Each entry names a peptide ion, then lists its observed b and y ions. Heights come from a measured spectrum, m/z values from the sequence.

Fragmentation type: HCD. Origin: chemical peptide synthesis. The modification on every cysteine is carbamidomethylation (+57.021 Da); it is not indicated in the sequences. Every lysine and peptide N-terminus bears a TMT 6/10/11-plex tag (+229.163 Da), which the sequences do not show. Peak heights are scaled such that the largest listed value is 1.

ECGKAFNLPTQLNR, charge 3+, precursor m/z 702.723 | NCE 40
175.12[0.410] y1
289.16[0.080] y2
359.21[0.240] b1
364.71[0.020] y6++
402.25[0.070] y3
467.27[0.190] b4++
502.78[0.270] b5++
519.24[0.090] b2
530.30[0.080] y4
576.32[0.200] b6++
631.35[0.090] y5
633.34[1.000] b7++
689.88[0.370] b8++
728.40[0.600] y6
738.41[0.020] b9++
765.95[0.020] y11++
788.93[0.080] b10++
794.46[0.040] y12++
841.49[0.150] y7
852.96[0.040] b11++
874.48[0.100] y13++
909.50[0.010] b12++
933.52[0.020] b4
955.53[0.150] y8
966.52[0.130] b13++
1004.56[0.040] b5
1102.60[0.140] y9
1151.63[0.020] b6
1173.64[0.140] y10
1265.67[0.060] b7
1378.76[0.020] b8

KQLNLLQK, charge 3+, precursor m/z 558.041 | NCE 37
358.25[0.400] b2++
376.28[0.800] y1
414.79[0.200] b3++
471.81[1.000] b4++
504.33[0.600] y2
528.35[0.533] b5++
584.89[0.267] b6++
617.42[0.333] y3
648.92[0.200] b7++
730.50[0.133] y4
844.55[0.200] y5
942.61[0.067] b4
1085.69[0.133] y7

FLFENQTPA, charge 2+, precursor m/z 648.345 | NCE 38
187.11[1.000] y2
288.16[0.050] y3
377.24[0.170] b1
490.32[0.380] b2
637.39[0.340] b3
766.43[0.280] b4
880.48[0.180] b5
1008.54[0.130] b6
1109.58[0.040] b7

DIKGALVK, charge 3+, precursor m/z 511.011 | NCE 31
345.20[0.540] b1
376.28[0.430] y1
408.27[0.300] b3++
436.78[0.200] b4++
472.30[0.610] b5++
475.34[0.340] y2
528.84[0.580] b6++
537.38[0.390] y6++
578.38[0.430] b7++
588.43[0.260] y3
593.92[1.000] y7++
659.47[0.110] y4
716.49[0.270] y5
815.54[0.020] b3
943.60[0.030] b5
1056.68[0.040] b6
1155.75[0.040] b7

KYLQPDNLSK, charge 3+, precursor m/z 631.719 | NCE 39
294.22[0.270] b1++
375.75[0.640] b2++
376.28[0.340] y1
432.29[0.880] b3++
451.76[0.060] y6++
463.31[0.890] y2
496.32[1.000] b4++
544.85[0.020] b5++
576.39[0.260] y3
587.43[0.260] b1
602.36[0.400] b6++
659.38[0.180] b7++
690.43[0.510] y4
750.49[0.190] b2
805.46[0.170] y5
863.58[0.140] b3
902.51[0.570] y6
991.63[0.190] b4
1030.57[0.040] y7

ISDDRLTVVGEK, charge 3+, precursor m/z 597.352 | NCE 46
253.16[0.050] y2++
343.25[0.520] b1
376.28[0.630] y1
408.72[0.180] b5++
430.29[0.260] b2
465.27[0.030] b6++
505.32[0.150] y2
515.79[0.050] b7++
545.31[0.800] b3
562.34[1.000] y3
565.32[0.050] b8++
565.86[0.120] y8++
614.86[0.030] b9++
623.37[0.150] y9++
660.34[0.620] b4
707.89[0.020] b11++
724.40[0.030] y11++
760.48[0.150] y5
816.44[0.040] b5
861.52[0.110] y6
929.53[0.020] b6
974.61[0.140] y7
1030.57[0.020] b7

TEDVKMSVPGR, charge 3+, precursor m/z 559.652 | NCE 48
175.12[1.000] y1
232.14[0.060] y2
329.19[0.620] y3
331.22[0.220] b1
428.26[0.130] y4
460.26[0.210] b2
515.29[0.200] y5
516.31[0.430] b5++
551.83[0.100] y8++
575.29[0.810] b3
581.83[0.130] b6++
625.35[0.100] b7++
646.33[0.150] y6
674.36[0.180] b4
751.92[0.050] b10++

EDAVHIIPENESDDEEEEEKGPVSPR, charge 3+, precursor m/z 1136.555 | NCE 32
175.12[0.100] y1
272.17[0.130] y2
359.21[0.380] b1
391.21[0.500] b5++
447.75[0.200] b6++
474.24[0.540] b2
485.31[0.250] y7++
545.28[0.240] b3
549.83[0.200] y8++
612.35[0.190] y6
644.35[0.890] b4
678.87[0.210] y10++
781.40[0.580] b5
782.40[0.210] b12++
807.91[0.490] y12++
865.43[0.470] y13++
894.49[0.770] b6
1007.57[0.790] b7
1201.05[1.000] y19++
1257.59[0.380] y20++
1314.13[0.160] y21++
1382.66[0.230] y22++

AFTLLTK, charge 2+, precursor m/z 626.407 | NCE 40
301.21[1.000] b1
376.28[0.650] y1
448.28[0.610] b2
477.32[0.810] y2
549.32[0.920] b3
590.41[0.630] y3
662.41[0.870] b4
703.49[0.350] y4
775.49[0.550] b5
804.54[0.340] y5
876.54[0.180] b6
951.61[0.310] y6